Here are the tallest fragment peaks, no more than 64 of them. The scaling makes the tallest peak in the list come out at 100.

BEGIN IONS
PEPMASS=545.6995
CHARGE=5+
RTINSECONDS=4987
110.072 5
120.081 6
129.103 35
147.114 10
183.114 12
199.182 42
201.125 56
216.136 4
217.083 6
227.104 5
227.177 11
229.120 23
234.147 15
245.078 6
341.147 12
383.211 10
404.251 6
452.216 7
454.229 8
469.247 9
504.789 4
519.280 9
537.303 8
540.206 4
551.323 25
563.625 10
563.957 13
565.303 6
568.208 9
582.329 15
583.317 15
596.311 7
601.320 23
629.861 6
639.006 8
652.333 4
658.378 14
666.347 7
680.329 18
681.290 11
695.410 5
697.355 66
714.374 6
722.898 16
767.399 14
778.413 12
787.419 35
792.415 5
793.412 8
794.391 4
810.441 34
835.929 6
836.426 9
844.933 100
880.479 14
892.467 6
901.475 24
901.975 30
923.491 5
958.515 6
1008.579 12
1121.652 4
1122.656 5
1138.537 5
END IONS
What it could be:
1. DLKPENILLDEEGHIKLTDFGLSK [0.65]
2. DLKPENILLDEEGHIKITDFGLSK [0.35]
I/L variants: identical fragment masses.
Measured neutral mass: 2723.461 Da
Ion assignments, taking the likeliest candidate:
844.933 → y15++
697.355 → b6
201.125 → a2
199.182 → int(IL-CO)
129.103 → y1-H2O
787.419 → y14++
810.441 → b7
901.975 → y16++ M+1
551.323 → y5
901.475 → y16++
229.120 → b2
601.320 → y16+++
680.329 → b6-NH3
722.898 → y13++
583.317 → b5
234.147 → y2
767.399 → y7
880.479 → y8
658.378 → y12++
563.957 → y15+++ M+1
778.413 → y14-H2O++
341.147 → int(PEN)
1008.579 → y9
227.177 → int(IL)
563.625 → y15+++
147.114 → y1
836.426 → y15-NH3++
469.247 → int(KPEN)
454.229 → int(PENI)
793.412 → b21+++
666.347 → y6
565.303 → b5-H2O
120.081 → Imm-F
404.251 → y4
835.929 → y15-H2O++
245.078 → int(DE)
892.467 → y16-H2O++
217.083 → int(TD)
629.861 → y11++
1122.656 → y10 M+1
110.072 → Imm-H
227.104 → int(PE)
1121.652 → y10
504.789 → y9++
216.136 → y2-H2O

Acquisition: The sample was taken from Homo sapiens. The sample: extract: whole proteome; method: triplex SILAC (light/medium/heavy), basic reversed-phase fractionation, Q Exactive; silac mix: light DMSO, medium lenalidomide 1 uM, heavy lenalidomide 10 uM; fraction: 17. Enzyme used for proteolysis: trypsin. The technique used to fragment the peptides was HCD.